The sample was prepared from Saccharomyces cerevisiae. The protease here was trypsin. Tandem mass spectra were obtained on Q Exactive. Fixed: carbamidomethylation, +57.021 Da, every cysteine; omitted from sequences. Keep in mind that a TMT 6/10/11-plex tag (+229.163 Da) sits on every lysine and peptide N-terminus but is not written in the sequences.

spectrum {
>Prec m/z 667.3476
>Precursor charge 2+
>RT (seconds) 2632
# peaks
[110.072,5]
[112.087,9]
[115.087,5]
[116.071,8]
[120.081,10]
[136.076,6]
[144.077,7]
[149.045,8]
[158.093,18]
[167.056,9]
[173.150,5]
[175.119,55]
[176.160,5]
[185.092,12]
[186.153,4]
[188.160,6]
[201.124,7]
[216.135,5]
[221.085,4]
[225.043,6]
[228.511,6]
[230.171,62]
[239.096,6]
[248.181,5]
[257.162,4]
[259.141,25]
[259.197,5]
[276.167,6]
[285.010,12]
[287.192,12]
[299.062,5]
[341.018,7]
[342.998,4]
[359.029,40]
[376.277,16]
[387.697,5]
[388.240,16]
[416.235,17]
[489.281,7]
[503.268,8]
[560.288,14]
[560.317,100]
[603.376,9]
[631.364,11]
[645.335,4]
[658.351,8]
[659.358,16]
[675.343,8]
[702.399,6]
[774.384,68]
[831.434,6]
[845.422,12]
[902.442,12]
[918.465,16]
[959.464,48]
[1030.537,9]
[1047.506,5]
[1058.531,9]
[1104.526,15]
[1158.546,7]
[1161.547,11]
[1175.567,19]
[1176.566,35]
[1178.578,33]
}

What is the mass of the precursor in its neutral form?
1332.681 Da, found by subtracting 1.00728 from the m/z and multiplying the difference by 2.

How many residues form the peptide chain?
Peptide length = 12 residues.

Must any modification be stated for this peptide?
No, none.

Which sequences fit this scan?
1. GESGVDAGGVTR (0.99)

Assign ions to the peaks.
mz,ion
112.087,imm. R-NH3
158.093,y(1)-NH3
175.119,y(1)
201.124,internal VT
230.171,intact tag
259.141,y(2)-NH3
259.197,a(1)
276.167,y(2)
287.192,b(1)
388.240,a(2)
416.235,b(2)
489.281,y(5)
503.268,b(3)
560.288,b(4)
560.317,y(6)
631.364,a(5)
658.351,parent-H2O++
659.358,b(5)
675.343,y(7)
774.384,b(6)
831.434,y(9)
845.422,b(7)
902.442,b(8)
918.465,y(10)
959.464,b(9)
1030.537,a(10)
1047.506,y(11)
1058.531,b(10)

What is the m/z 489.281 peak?
The identity of the m/z 489.281 peak is y(5): the last 5 residues (GGVTR), charge 1+.

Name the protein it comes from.
E3 ubiquitin-protein ligase TOM1 (TOM1, Q03280), residues 2947 to 2958.